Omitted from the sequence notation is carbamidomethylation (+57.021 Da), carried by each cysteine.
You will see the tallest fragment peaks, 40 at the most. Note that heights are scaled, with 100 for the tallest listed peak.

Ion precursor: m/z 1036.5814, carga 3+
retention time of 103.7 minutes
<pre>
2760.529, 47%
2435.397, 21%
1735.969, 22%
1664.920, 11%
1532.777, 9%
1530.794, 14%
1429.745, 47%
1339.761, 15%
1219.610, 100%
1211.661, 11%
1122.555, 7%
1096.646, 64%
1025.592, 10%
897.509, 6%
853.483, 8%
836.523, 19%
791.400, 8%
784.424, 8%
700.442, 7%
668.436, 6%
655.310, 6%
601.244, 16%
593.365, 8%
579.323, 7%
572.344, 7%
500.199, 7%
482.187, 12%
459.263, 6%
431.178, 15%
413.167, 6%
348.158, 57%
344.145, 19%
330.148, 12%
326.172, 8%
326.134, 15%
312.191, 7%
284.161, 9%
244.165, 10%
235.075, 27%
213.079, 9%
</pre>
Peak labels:
y2 +PK: 244.165
y6: 668.436
y8 +PA: 836.523
y10 +PY: 1096.646
y11 +D: 1211.661
y17: 1735.969
y23: 2435.397
y26 +PDI: 2760.529
b2 +M(ox)S: 235.075
b3 +I: 348.158
b3-CH4SO: 284.161
b3-H2O: 330.148
b6-H2O: 655.310
int. IPT: 312.191
int. IPD: 326.172
int. PTLF: 459.263
int. PTLFL: 572.344
int. PAPTII: 593.365
int. PTLFLK: 700.442
Peptide: M(ox)SIPDIPTLFLKPATALADPYPAPTIIPK - fairly high
PTMs: oxidation on M1; Chemical formula: C147H235N31O40S; Calculated monoisotopic mass: 3106.7028 Da; Precursor error: +6.3 ppm; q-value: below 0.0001; Organism: Sordaria macrospora; Measured neutral mass: 3106.722 Da; Order taken from the database: M1-S2, P4-I6, P7-K12, P13-A18, P20-Y21, P22-A23, P24-I27, P28-K29

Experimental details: The sample was prepared from Sordaria macrospora. Recorded for this sample: strain: R19027 (wild type); genotype: wild type; genome: PRJNA391581; material: mycelium; time: 7 days; medium: BMM liquid medium; method: trypsin digestion, pH 8. Protease: trypsin.